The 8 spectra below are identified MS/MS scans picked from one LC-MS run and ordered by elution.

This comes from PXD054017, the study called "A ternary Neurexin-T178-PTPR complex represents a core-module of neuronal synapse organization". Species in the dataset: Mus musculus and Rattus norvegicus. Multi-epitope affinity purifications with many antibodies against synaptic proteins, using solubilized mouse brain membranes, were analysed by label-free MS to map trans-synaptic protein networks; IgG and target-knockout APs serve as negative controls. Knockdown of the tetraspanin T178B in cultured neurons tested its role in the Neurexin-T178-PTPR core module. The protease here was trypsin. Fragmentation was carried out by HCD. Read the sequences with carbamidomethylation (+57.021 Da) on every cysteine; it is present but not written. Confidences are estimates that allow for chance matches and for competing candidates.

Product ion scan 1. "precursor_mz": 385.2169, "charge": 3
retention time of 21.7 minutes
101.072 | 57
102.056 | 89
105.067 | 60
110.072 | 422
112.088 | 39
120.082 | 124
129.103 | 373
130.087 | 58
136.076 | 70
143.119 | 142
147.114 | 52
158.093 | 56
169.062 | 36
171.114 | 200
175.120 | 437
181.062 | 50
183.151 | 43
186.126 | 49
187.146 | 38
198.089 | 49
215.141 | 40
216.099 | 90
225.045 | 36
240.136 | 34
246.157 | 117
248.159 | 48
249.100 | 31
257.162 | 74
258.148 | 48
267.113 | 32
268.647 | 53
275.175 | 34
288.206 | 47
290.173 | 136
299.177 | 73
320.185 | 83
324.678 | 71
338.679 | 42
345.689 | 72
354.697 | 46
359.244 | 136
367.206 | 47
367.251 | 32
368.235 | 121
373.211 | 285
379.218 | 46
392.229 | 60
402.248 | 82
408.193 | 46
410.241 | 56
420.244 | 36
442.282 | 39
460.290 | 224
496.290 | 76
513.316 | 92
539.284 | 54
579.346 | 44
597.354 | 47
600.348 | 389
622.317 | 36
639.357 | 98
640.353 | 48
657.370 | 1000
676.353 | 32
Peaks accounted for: [(175.120, "y_1 +R"), (246.157, "y_2 +A"), (359.244, "y_3 +L"), (460.290, "y_4 +T"), (597.354, "y_5 +H"), (299.177, "y_5^2"), (420.244, "y_7^2 +LE"), (158.093, "y_1-17"), (442.282, "y_4-18"), (579.346, "y_5-18"), (290.173, "y_5-18^2"), (354.697, "y_6-18^2"), (169.062, "b_2-18"), (410.241, "b_4-18"), (539.284, "b_5-18"), (676.353, "b_6-18"), (338.679, "b_6-18^2"), (102.056, "a_1"), (379.218, "parent-18^3"), (110.072, "immonium H"), (112.088, "immonium R-17")]
Match: EGKLEHTLAR
Probability: 99%

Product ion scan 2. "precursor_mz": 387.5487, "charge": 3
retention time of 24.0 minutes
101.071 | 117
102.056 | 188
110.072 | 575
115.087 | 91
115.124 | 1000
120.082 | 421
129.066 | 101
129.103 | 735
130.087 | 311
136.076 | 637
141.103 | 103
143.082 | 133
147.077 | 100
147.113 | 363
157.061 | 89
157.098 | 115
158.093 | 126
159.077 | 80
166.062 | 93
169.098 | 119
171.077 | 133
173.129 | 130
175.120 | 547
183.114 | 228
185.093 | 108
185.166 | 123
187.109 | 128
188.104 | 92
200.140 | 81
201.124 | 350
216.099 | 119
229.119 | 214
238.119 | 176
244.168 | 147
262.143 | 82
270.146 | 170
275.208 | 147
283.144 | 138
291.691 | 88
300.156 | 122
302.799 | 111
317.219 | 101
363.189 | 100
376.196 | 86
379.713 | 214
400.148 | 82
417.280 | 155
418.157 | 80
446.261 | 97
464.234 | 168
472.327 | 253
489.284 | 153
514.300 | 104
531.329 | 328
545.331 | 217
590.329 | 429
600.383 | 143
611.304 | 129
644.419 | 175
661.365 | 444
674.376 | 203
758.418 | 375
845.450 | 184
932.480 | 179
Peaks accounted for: [(147.113, "y_1 +K"), (275.208, "y_2 +K"), (417.280, "y_4 +AA"), (531.329, "y_5 +N"), (644.419, "y_6 +I"), (216.099, "b_2 +NT"), (418.157, "b_4 +SD"), (129.103, "y_1-18"), (130.087, "y_1-17"), (514.300, "y_5-17"), (400.148, "b_4-18"), (188.104, "a_2")]
Match: NTSDVINAAKK
Probability: 90%

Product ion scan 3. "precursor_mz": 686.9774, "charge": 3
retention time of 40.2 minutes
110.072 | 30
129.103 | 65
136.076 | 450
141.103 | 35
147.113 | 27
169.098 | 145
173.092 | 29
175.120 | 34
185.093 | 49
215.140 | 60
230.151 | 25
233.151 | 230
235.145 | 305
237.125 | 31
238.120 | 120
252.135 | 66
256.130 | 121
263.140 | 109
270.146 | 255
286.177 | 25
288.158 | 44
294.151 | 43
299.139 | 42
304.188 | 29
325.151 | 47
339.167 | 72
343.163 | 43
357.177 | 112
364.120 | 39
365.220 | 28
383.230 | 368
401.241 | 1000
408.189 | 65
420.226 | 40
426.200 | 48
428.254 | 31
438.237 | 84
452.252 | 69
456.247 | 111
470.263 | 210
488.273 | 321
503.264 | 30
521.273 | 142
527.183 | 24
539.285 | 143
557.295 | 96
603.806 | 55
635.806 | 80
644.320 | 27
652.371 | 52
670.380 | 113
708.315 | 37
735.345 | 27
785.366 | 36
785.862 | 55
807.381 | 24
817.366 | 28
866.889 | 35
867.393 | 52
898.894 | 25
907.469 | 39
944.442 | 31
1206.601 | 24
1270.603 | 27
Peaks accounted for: [(147.113, "y_1 +K"), (294.151, "y_2 +M[Oxidation]"), (708.315, "y_5 +NNW"), (807.381, "y_6 +V"), (944.442, "y_7 +H"), (1270.603, "y_10 +PTQ"), (635.806, "y_10^2"), (817.366, "y_13^2 +TM[Oxidation]D"), (898.894, "y_14^2 +Y"), (263.140, "b_2 +VY"), (426.200, "b_3 +Y"), (129.103, "y_1-18"), (230.151, "y_2-64"), (644.320, "y_5-64"), (1206.601, "y_10-64"), (603.806, "y_10-64^2"), (785.366, "y_13-64^2"), (866.889, "y_14-64^2"), (408.189, "b_3-18"), (235.145, "a_2"), (364.120, "int(TM[Oxidation]D)"), (527.183, "int(YTM[Oxidation]D)"), (110.072, "immonium H"), (136.076, "immonium Y"), (785.862, "y_13-64^2 M+1"), (867.393, "y_14-64^2 M+1")]
Match: VYYTM[Oxidation]DPTQHVNNWM[Oxidation]K
Probability: 99%

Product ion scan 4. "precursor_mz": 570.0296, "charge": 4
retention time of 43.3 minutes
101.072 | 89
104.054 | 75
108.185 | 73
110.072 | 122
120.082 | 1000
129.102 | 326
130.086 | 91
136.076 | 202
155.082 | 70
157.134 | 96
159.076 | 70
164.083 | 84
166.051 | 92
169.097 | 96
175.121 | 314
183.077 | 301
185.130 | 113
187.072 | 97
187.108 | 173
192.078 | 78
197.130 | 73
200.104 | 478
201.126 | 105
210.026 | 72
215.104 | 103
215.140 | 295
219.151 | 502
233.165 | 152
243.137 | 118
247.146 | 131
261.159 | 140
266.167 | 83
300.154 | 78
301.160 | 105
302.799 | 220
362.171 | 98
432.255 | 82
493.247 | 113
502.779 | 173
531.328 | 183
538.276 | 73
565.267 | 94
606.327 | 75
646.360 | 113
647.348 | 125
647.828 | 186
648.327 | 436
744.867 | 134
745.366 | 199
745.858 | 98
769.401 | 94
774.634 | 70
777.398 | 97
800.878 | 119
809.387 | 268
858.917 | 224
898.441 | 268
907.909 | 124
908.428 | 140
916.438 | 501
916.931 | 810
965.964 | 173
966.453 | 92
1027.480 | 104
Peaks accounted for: [(175.121, "y_1 +R"), (432.255, "y_3 +KE"), (531.328, "y_4 +V"), (266.167, "y_4^2"), (646.360, "y_5 +D"), (777.398, "y_6 +M"), (744.867, "y_12^2"), (809.387, "y_13^2 +E"), (858.917, "y_14^2 +V"), (916.438, "y_15^2 +D"), (965.964, "y_16^2 +V"), (200.104, "b_2 +AQ"), (800.878, "y_13-17^2"), (907.909, "y_15-17^2"), (183.077, "b_2-17"), (362.171, "int(FVD)"), (101.072, "immonium Q"), (104.054, "immonium M"), (120.082, "immonium F"), (745.366, "y_12^2 M+1"), (916.931, "y_15^2 M+1")]
Match: AQFVDVEEREPEAMDVKER
Probability: 99%
Probable second peptide in the scan: LEEYLGSMAK, 2+, precursor 570.79. Ions: b_2 243.137, y_5 493.247, b_5 648.327, y_7 769.401, y_8 898.441, y_9 1027.480

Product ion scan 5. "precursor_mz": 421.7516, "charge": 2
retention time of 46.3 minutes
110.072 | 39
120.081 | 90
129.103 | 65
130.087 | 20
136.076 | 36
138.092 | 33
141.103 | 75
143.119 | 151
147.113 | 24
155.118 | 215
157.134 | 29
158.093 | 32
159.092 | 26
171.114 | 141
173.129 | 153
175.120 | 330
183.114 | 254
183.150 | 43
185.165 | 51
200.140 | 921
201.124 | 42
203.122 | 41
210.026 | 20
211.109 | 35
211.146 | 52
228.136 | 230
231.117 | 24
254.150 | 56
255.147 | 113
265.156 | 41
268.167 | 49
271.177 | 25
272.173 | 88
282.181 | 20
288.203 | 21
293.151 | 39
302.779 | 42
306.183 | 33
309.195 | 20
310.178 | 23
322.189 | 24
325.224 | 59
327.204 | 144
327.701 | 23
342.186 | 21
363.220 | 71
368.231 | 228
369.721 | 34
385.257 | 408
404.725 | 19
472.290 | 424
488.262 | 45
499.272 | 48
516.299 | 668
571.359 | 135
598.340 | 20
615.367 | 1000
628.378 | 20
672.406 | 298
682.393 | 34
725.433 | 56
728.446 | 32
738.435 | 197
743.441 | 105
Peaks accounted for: [(175.120, "y_1 +R"), (288.203, "y_2 +L"), (385.257, "y_3 +P"), (516.299, "y_4 +M"), (615.367, "y_5 +V"), (728.446, "y_6 +L"), (228.136, "b_2 +NL"), (327.204, "b_3 +V"), (158.093, "y_1-17"), (271.177, "y_2-17"), (368.231, "y_3-17"), (499.272, "y_4-17"), (598.340, "y_5-17"), (211.109, "b_2-17"), (309.195, "b_3-18"), (310.178, "b_3-17"), (200.140, "a_2"), (183.150, "int(PL-28)"), (203.122, "int(VM-28)"), (211.146, "int(PL)"), (231.117, "int(VM)"), (342.186, "int(MPL)")]
Match: NLVMPLR
Probability: 99%

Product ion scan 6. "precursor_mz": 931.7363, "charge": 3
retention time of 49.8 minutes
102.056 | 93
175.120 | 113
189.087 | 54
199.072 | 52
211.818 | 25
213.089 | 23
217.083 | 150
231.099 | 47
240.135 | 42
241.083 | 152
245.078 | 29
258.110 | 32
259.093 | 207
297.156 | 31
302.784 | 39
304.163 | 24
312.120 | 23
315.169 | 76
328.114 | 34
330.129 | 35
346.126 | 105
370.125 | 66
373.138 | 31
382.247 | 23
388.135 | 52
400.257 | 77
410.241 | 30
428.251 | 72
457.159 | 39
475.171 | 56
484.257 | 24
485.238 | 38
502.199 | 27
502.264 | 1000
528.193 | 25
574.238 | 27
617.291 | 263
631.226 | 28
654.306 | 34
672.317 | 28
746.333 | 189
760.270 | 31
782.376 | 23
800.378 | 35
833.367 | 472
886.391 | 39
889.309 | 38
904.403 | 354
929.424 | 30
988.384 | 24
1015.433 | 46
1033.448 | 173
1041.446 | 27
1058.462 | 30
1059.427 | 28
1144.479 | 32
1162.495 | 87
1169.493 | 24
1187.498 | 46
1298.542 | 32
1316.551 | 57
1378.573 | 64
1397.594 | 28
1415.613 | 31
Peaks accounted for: [(175.120, "y_1 +R"), (304.163, "y_2 +E"), (502.264, "y_4 +PT"), (617.291, "y_5 +D"), (746.333, "y_6 +E"), (833.367, "y_7 +S"), (904.403, "y_8 +A"), (1033.448, "y_9 +E"), (1162.495, "y_10 +E"), (1378.573, "y_12 +SE"), (315.169, "b_4"), (428.251, "b_5 +I"), (672.317, "b_7 +DE"), (800.378, "b_8 +Q"), (929.424, "b_9 +E"), (1058.462, "b_10 +E"), (1187.498, "b_11 +E"), (1316.551, "b_12 +E"), (1415.613, "b_13 +V"), (484.257, "y_4-18"), (485.238, "y_4-17"), (886.391, "y_8-18"), (1015.433, "y_9-18"), (1144.479, "y_10-18"), (240.135, "b_3-18"), (297.156, "b_4-18"), (410.241, "b_5-18"), (654.306, "b_7-18"), (782.376, "b_8-18"), (1041.446, "b_10-17"), (1169.493, "b_11-18"), (1298.542, "b_12-18"), (400.257, "a_5"), (189.087, "int(SE-28)"), (199.072, "int(SE-18)"), (213.089, "int(DP)"), (217.083, "int(SE)"), (231.099, "int(TE)"), (241.083, "int(EE-18)"), (245.078, "int(DE)"), (258.110, "int(EQ)"), (259.093, "int(EE)"), (312.120, "int(EEA-18)"), (328.114, "int(SEE-18)"), (330.129, "int(EEA)"), (346.126, "int(SEE)"), (370.125, "int(EEE-18)"), (373.138, "int(DEQ)"), (388.135, "int(EEE)"), (475.171, "int(SEEE)"), (102.056, "immonium E")]
Match: GSLGIDEQEEEEVSEEEASEDPTER
Probability: 99%

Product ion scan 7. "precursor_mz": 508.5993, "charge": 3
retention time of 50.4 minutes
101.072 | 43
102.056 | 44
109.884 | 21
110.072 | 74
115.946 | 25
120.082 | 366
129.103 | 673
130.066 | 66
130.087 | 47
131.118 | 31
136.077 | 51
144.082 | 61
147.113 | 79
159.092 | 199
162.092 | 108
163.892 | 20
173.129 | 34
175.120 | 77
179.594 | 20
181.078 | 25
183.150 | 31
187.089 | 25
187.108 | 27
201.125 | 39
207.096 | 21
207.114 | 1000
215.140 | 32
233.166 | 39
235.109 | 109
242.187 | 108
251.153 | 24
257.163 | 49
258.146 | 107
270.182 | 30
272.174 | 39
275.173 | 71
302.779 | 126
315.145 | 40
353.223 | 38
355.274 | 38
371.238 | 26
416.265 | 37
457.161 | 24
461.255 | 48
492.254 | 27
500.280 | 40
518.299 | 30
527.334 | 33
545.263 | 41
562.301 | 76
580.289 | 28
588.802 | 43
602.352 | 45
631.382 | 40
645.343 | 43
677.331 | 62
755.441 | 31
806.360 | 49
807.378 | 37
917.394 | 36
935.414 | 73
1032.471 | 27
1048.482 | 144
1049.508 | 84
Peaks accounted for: [(147.113, "y_1 +K"), (275.173, "y_2 +Q"), (461.255, "y_3 +W"), (562.301, "y_4 +T"), (677.331, "y_5 +D"), (935.414, "y_7 +EE"), (588.802, "y_9^2 +KI"), (645.343, "y_10^2 +I"), (235.109, "b_2 +SF"), (129.103, "y_1-18"), (130.087, "y_1-17"), (257.163, "y_2-18"), (258.146, "y_2-17"), (917.394, "y_7-18"), (580.289, "y_9-17^2"), (207.114, "a_2"), (242.187, "int(IK)"), (315.145, "int(WQ)"), (355.274, "int(IKI)"), (101.072, "immonium Q"), (102.056, "immonium E"), (120.082, "immonium F"), (159.092, "immonium W")]
Match: SFIKIEEDTWQK
Probability: 99%

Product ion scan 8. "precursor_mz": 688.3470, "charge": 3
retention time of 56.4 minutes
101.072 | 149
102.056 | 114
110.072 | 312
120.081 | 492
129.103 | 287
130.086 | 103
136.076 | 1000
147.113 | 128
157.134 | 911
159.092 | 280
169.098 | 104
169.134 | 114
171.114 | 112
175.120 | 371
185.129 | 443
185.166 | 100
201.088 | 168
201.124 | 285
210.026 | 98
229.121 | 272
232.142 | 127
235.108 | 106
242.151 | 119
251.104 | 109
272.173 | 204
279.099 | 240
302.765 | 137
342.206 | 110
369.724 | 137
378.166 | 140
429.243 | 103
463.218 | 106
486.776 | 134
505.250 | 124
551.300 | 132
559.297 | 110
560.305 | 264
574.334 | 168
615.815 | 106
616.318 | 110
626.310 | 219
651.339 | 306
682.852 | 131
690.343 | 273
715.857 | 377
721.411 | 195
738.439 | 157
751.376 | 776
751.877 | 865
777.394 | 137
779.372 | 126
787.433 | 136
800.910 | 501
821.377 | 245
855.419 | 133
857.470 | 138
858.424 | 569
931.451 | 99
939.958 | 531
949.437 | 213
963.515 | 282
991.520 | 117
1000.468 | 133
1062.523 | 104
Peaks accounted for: [(175.120, "y_1 +R"), (272.173, "y_2 +P"), (738.439, "y_7"), (369.724, "y_7^2"), (486.776, "y_9^2 +SF"), (551.300, "y_10^2 +E"), (615.815, "y_11^2 +E"), (651.339, "y_12^2 +A"), (715.857, "y_13^2 +E"), (751.376, "y_14^2 +A"), (800.910, "y_15^2 +V"), (858.424, "y_16^2 +D"), (939.958, "y_17^2 +Y"), (185.129, "b_2 +AL"), (463.218, "b_4 +YD"), (721.411, "y_7-17"), (931.451, "y_17-17^2"), (157.134, "a_2"), (169.098, "int(PA)"), (171.114, "int(VA)"), (201.088, "int(AE)"), (235.108, "int(SF)"), (251.104, "int(YD-28)"), (279.099, "int(YD)"), (378.166, "int(YDV)"), (102.056, "immonium E"), (120.081, "immonium F"), (136.076, "immonium Y"), (616.318, "y_11^2 M+1"), (751.877, "y_14^2 M+1")]
Match: ALYDVAEAEESFPAAARPR
Probability: 99%